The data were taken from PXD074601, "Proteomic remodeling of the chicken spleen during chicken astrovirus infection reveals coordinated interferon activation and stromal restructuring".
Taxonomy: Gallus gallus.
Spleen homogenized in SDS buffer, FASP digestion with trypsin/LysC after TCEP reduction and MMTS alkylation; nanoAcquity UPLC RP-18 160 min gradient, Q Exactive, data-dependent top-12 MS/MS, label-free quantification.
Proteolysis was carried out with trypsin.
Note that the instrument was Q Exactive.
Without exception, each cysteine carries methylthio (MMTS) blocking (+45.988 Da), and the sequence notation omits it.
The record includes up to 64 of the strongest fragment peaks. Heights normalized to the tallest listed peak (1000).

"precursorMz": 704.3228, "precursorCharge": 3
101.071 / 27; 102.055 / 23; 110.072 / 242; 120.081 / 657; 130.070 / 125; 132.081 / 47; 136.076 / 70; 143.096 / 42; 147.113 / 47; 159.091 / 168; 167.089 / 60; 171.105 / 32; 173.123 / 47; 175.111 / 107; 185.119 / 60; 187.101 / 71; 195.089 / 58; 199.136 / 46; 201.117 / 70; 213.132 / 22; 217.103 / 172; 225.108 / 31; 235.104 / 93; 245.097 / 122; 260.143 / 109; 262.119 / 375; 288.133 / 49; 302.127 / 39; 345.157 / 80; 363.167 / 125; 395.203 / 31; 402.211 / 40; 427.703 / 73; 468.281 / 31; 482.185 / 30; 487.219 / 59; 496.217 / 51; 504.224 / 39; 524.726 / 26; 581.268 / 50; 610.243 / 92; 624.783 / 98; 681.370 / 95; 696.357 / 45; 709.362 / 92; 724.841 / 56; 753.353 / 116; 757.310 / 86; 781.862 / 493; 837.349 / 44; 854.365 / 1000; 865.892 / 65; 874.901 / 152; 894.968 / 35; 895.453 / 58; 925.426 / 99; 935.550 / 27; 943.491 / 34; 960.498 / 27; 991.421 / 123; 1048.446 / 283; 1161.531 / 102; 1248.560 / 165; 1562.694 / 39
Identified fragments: 110.072 [immonium H], 120.081 [immonium F], 159.091 [immonium W], 195.089 [internal GH], 262.119 [b2], 288.133 [internal TW], 345.157 [b3-H2O], 363.167 [b3], 395.203 [internal SLGH], 482.185 [y4], 496.217 [y9++], 524.726 [y10++], 581.268 [y11++], 610.243 [y6], 624.783 [y12++], 724.841 [y14++], 753.353 [y15++], 757.310 [y7], 781.862 [y16++], 854.365 [y8], 865.892 [y17-H2O++], 874.901 [y17++], 925.426 [y18++], 991.421 [y9], 1048.446 [y10], 1161.531 [y11], 1248.560 [y12]
Peptide matches:
* FNTWGGSLSLGHPFGATGCR - very high
Elemental formula: C93H135N27O26S2
Cleavages seen: 13 of 19
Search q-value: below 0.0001
Taxon: Gallus gallus
Residues whose order the peaks leave open: F1-N2, S7-L8, G15-A16, T17-R20